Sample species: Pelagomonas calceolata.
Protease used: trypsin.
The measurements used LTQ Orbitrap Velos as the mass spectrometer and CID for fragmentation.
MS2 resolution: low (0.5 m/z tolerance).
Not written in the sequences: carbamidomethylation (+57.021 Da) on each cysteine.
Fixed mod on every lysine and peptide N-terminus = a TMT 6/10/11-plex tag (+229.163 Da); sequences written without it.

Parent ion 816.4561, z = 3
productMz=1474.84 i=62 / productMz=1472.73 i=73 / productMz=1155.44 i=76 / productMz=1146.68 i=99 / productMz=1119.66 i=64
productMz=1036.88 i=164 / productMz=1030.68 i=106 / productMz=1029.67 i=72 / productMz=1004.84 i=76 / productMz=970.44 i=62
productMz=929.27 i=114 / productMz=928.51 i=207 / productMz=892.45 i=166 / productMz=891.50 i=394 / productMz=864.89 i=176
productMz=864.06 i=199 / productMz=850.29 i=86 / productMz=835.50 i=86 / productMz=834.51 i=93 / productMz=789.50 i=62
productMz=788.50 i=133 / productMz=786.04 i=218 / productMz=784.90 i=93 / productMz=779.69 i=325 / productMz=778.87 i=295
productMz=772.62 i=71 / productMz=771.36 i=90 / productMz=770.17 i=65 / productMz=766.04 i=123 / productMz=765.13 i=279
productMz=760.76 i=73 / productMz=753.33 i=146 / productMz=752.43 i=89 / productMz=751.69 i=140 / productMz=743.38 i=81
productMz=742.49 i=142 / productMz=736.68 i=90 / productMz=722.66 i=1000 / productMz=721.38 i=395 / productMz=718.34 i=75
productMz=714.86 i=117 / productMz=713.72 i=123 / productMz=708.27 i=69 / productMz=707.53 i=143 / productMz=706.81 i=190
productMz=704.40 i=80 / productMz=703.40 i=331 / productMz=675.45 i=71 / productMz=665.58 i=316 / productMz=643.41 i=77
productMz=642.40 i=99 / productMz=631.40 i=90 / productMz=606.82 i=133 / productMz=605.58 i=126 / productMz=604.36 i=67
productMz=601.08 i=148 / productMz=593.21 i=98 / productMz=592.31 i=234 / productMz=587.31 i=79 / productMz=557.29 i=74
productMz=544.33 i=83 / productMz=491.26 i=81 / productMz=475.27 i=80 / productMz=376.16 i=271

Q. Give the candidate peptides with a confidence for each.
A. RPFTEGLGLENLGIETDK, 99%

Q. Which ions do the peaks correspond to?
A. y1 376.16 | y2 491.26 | y3 592.31 | y4 721.38 | y5 834.51 | y6 891.50 | b7 1030.68 | b8^2 544.33 | b9^2 601.08 | b10^2 665.58 | b11^2 722.66 | b12^2 778.87 | b14^2 864.06 | b15^2 928.51 | b17^2 1036.88 | y4-18 or a4 703.40 | y3 13C 593.21 | y6 13C 892.45

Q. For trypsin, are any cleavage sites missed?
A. None were missed.

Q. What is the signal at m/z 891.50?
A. The peak at m/z 891.50 is y6: the last 6 residues (GIETDK), charge 1+.

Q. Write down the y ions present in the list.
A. y1, y2, y3, y4, y5 and y6.